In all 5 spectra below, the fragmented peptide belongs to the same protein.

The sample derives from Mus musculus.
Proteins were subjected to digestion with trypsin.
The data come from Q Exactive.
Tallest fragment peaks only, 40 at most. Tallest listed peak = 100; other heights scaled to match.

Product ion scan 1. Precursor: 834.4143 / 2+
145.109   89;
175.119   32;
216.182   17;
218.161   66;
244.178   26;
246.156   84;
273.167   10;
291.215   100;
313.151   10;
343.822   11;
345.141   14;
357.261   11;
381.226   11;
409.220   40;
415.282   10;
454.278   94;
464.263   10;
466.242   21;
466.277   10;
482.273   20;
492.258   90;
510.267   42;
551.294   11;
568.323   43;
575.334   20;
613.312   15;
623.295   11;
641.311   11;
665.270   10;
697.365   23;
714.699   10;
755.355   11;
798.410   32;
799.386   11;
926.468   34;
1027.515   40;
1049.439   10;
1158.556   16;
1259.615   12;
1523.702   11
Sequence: (itraq4)-TYTMTGATENYK(itraq4)
Probability correct: 99%
What each peak is: tag ion (145.109), a1 (218.161), b1 (246.156), y1 (291.215), int TEN (345.141), a2 (381.226), b2 (409.220), y2 (454.278), a3 (482.273), b3-H2O (492.258), b3 (510.267), y3-NH3 (551.294), y3 (568.323), a4 (613.312), b4-H2O (623.295), b4 (641.311), y4 (697.365), y5 (798.410), b6 (799.386), y7 (926.468), y8 (1027.515), y9 (1158.556), y10 (1259.615)

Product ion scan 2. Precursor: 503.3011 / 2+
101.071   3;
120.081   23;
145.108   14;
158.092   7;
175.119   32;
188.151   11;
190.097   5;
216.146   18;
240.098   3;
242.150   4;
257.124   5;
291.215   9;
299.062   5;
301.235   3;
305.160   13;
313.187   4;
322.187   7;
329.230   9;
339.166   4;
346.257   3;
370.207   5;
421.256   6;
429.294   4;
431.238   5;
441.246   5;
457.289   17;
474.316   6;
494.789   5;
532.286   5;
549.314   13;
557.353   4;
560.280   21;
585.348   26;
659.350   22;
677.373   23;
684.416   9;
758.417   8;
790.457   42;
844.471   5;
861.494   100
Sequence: (itraq4)-ALQQVFR
Probability correct: 99%
What each peak is: Q immonium (101.071), F immonium (120.081), tag ion (145.108), y1-NH3 (158.092), y1 (175.119), a1 (188.151), b1 (216.146), int LQ (242.150), int QQ (257.124), a2 (301.235), y2-NH3 (305.160), y2 (322.187), b2 (329.230), int LQQ (370.207), y3 (421.256), a3 (429.294), b3 (457.289), prec-NH3++ (494.789), y4-NH3 (532.286), y4 (549.314), a4 (557.353), b4 (585.348), y5 (677.373), b5 (684.416), y6 (790.457)

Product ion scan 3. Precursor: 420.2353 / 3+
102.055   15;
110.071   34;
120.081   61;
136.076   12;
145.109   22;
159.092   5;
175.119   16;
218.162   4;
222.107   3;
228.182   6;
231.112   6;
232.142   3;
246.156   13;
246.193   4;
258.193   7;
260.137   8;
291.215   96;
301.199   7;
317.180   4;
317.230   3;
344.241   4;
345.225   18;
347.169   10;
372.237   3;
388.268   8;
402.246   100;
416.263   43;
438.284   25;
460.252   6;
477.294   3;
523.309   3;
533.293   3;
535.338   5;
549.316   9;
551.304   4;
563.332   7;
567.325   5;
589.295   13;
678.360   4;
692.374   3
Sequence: (itraq4)-TVAFEEFK(itraq4)
Probability correct: 99%
What each peak is: E immonium (102.055), F immonium (120.081), tag ion (145.109), a1 (218.162), b1 (246.156), y1 (291.215), a2 (317.230), b2 (345.225), a3 (388.268), b3 (416.263), y2 (438.284), a4 (535.338), y3-H2O (549.316), b4 (563.332), y3 (567.325), y4-H2O (678.360), b5 (692.374)

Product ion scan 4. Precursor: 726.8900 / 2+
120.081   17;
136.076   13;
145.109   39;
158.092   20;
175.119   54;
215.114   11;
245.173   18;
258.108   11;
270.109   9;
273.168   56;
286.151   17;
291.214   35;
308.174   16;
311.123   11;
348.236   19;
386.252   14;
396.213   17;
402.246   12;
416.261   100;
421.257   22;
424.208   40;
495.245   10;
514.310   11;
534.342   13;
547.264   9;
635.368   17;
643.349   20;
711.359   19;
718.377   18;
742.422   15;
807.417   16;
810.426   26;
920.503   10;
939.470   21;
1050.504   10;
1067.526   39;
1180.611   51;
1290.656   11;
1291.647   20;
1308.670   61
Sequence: (itraq4)-QIQEVFNQFR
Probability correct: 99%
What each peak is: F immonium (120.081), tag ion (145.109), y1-NH3 (158.092), y1 (175.119), a1 (245.173), int QE (258.108), b1 (273.168), b2 (386.252), b3 (514.310), y4-NH3 (547.264), b4 (643.349), y5 (711.359), prec-NH3++ (718.377), b5 (742.422), y6 (810.426), y7 (939.470), y8-NH3 (1050.504), y8 (1067.526), y9 (1180.611)

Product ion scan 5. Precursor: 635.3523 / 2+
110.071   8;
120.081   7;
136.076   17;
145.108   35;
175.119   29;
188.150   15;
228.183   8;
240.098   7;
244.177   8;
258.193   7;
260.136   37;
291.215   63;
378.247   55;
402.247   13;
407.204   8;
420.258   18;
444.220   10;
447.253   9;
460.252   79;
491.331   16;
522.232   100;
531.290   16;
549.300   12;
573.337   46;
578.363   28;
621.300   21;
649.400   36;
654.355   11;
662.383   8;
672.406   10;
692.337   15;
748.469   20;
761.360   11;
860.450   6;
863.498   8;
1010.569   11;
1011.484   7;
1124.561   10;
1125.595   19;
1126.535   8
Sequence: (itraq4)-DFDVASISK(itraq4)
Probability correct: 99%
What each peak is: F immonium (120.081), tag ion (145.108), b1 (260.136), y1 (291.215), y2 (378.247), b2 (407.204), y3 (491.331), b3 (522.232), y4 (578.363), b4 (621.300), y5 (649.400), b5 (692.337), y6 (748.469), b6-H2O (761.360), y7 (863.498), y8 (1010.569)

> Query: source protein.
Kinesin-like protein KIF9 (Kif9, Q9WV04).

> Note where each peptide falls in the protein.
TYTMTGATENYK (100-111), ALQQVFR (119-125), QIQEVFNQFR (417-426), DFDVASISK (521-529), TVAFEEFK (578-585).

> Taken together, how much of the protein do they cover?
Coverage 6% (46/790 residues).